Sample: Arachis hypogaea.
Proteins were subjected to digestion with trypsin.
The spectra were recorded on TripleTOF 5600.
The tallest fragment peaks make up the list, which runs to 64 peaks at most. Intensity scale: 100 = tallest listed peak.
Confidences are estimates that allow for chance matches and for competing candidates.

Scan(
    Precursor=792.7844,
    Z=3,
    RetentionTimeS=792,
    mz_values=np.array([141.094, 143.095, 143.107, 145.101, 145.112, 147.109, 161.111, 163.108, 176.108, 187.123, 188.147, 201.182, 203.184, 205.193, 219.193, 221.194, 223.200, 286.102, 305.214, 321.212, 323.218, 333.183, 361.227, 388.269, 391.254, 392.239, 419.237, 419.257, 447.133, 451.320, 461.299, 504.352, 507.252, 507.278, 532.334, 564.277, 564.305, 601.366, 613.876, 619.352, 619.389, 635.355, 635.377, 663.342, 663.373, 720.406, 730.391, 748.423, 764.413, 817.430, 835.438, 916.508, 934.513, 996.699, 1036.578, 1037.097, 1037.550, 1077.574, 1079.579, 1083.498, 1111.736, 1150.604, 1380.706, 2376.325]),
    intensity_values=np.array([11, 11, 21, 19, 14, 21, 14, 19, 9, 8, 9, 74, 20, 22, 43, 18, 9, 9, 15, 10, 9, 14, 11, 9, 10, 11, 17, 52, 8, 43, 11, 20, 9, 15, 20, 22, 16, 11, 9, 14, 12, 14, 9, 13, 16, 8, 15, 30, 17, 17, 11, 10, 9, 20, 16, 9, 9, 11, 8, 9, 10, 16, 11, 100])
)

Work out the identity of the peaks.
m/z 2376.325: prec+
m/z 419.257: b1+
m/z 451.320: y1+
m/z 748.423: b4+
m/z 504.352: a2+
m/z 996.699: y3+
m/z 532.334: b2+
m/z 817.430: b5-H2O+
m/z 1150.604: b8+
m/z 305.214: whole tag
m/z 730.391: b4-H2O+
m/z 601.366: b3-H2O+
m/z 835.438: b5+
m/z 391.254: a1+
m/z 916.508: b6-H2O+
m/z 1111.736: y4+
m/z 934.513: b6+
m/z 613.876: y5++
m/z 447.133: int(TDDD)

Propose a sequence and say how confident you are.
[iTRAQ8plex]-NLSESVTDDDLK[iTRAQ8plex]K[iTRAQ8plex] (prob. 0.99)

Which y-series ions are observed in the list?
y1, y3, y4 and y5.

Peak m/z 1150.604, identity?
Assignment for m/z 1150.604: b8+, i.e. the first 8 residues (NLSESVTD), charge 1+.